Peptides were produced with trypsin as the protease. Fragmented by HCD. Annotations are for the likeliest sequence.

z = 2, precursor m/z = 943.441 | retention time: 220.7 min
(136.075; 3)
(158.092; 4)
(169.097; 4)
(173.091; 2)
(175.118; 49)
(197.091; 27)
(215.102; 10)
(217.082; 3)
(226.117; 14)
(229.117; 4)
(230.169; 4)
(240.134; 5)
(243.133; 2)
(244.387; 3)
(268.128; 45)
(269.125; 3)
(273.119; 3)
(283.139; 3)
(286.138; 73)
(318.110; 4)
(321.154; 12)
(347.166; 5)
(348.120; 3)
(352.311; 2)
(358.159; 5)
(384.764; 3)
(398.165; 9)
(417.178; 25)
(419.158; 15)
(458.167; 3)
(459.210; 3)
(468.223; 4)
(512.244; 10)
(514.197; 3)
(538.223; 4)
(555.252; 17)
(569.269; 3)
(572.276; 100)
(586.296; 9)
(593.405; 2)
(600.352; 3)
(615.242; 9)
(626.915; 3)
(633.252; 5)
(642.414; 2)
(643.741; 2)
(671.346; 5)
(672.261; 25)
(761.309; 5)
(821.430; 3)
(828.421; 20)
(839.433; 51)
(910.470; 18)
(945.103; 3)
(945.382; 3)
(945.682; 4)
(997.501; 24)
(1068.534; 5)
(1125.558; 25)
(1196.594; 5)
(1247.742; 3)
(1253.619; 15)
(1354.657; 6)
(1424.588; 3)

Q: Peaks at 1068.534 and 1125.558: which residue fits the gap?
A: The distance between the peaks is 57.024, which fits the residue mass of glycine (G), 57.021.

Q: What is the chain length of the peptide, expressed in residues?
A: 20 amino acid residues.

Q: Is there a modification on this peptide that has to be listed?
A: Reportable modification: yes; acetylation on the N-terminus.

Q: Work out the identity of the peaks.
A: [(175.118, "y1"), (347.166, "y3"), (572.276, "y5"), (671.346, "y6"), (839.433, "y8"), (910.470, "y9"), (997.501, "y10"), (1068.534, "y11"), (1125.558, "y12"), (1196.594, "y13"), (1253.619, "y14"), (1354.657, "y15"), (215.102, "b2"), (286.138, "b3"), (417.178, "b4"), (633.252, "b6"), (761.309, "b8"), (158.092, "y1-17"), (273.119, "y2-17"), (555.252, "y5-17"), (821.430, "y8-18"), (197.091, "b2-18"), (268.128, "b3-18"), (514.197, "b5-18"), (615.242, "b6-18"), (672.261, "b7-18"), (169.097, "int AP"), (173.091, "int TA"), (217.082, "int DT"), (226.117, "int PQ"), (240.134, "int APA"), (283.139, "int PQG"), (318.110, "int AMD"), (348.120, "int MDT"), (398.165, "int PQGD"), (419.158, "int TAMD")]

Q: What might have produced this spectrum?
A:
1) [+42.0106]-ATAMDTGAGASAPAVPQGDR: high

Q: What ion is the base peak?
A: You are looking at y5 at m/z 572.276, which corresponds to the last 5 residues (PQGDR), charge 1+.

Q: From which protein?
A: Protein arginine N-methyltransferase 1 (PRMT1, A8IEF3), residues 2 to 21.